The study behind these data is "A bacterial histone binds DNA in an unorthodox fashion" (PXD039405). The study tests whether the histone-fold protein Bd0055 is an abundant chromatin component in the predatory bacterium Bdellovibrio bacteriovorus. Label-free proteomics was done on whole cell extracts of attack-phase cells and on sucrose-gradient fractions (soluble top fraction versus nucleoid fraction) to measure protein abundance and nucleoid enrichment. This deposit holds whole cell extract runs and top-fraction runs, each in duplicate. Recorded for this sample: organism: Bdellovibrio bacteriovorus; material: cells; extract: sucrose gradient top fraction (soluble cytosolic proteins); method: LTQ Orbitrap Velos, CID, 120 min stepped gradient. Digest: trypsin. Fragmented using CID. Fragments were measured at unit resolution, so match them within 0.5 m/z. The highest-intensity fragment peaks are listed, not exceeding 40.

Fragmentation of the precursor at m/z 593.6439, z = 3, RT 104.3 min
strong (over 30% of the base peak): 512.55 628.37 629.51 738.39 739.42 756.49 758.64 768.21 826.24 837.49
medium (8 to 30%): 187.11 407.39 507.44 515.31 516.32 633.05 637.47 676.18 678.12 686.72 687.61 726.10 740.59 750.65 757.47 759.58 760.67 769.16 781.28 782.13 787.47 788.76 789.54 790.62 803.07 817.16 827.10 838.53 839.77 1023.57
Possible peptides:
1. KAEADIQK(+58.01)VTDDFIK - 75%
2. anything else - 25%
Observed mass: 1777.910 Da
Identified fragments: 407.39 y3; 507.44 b13+++; 512.55 y8++; 515.31 b5; 628.37 b6; 629.51 b11++; 633.05 y10++; 637.47 y5; 678.12 b12-H2O++; 726.10 y12++; 738.39 y6; 739.42 y6 isotope; 756.49 b7; 757.47 b7 isotope; 760.67 b13++; 817.16 b14++ or y14-H2O++; 826.24 y14++; 837.49 y7; 838.53 y7 isotope; 1023.57 y8